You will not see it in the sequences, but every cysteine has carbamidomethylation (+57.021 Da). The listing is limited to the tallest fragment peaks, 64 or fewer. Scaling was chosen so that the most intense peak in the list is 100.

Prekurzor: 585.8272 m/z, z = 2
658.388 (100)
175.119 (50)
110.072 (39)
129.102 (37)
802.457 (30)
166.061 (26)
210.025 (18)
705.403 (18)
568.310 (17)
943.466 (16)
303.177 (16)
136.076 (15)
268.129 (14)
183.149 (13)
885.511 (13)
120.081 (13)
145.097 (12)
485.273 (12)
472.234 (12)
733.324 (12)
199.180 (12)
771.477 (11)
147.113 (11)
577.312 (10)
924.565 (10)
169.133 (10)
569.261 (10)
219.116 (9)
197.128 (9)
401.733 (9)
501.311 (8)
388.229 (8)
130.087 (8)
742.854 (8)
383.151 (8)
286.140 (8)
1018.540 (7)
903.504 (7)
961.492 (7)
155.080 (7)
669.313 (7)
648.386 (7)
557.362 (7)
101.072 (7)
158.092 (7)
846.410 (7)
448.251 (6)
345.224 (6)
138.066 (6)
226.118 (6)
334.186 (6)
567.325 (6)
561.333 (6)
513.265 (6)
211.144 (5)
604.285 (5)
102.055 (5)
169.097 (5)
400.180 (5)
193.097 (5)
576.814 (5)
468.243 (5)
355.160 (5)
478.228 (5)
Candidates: none found

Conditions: The sample comes from Mus musculus. The sample: genotype: wild type; material: heart; extract: integral membrane fraction (carbonate-extracted); time: adult. The digest was prepared with trypsin.